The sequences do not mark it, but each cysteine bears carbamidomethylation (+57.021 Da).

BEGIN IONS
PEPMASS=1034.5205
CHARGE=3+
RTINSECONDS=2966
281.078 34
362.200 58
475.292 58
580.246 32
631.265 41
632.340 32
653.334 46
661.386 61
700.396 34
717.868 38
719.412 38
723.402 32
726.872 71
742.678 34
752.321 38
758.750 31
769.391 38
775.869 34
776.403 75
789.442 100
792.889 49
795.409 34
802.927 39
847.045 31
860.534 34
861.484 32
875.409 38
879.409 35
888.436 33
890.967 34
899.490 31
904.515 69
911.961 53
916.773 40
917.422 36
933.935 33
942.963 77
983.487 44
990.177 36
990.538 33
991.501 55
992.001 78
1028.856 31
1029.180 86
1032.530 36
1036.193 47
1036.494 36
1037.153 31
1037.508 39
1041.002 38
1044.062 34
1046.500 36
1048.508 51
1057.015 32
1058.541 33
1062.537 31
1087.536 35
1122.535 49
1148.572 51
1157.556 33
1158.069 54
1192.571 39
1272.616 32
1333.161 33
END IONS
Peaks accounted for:
362.200  y_3
475.292  y_4
661.386  y_6
789.442  y_8
775.869  y_15++
904.515  b_8
653.334  b_12++
726.872  b_13++
776.403  b_14++
991.501  b_18++
1057.015  b_19++
1192.571  b_22++
700.396  y_7-H2O
717.868  b_13-H2O++
1048.508  b_19-NH3++
1028.856  prec-NH3+++
992.001  b_18++ isotope
Leading candidate: QIHGLELIASENFVSDEVMEAAGSVLTNK, 0.90
Molecular formula: C134H217N35O47S | Explained intensity: 34% | Cleavages seen: 11 of 28 | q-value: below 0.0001 | Precursor neutral mass: 3100.540 Da

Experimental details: Sample from Flavobacterium sp. F52. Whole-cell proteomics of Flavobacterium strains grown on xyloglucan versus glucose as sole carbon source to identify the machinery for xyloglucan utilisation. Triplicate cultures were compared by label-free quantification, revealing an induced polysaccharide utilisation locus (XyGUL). Conditions of this sample: strain: DSM2064 (UW101); material: whole cells; medium: minimal A medium with xyloglucan. Proteins were cut into peptides with trypsin. The data come from Orbitrap Fusion.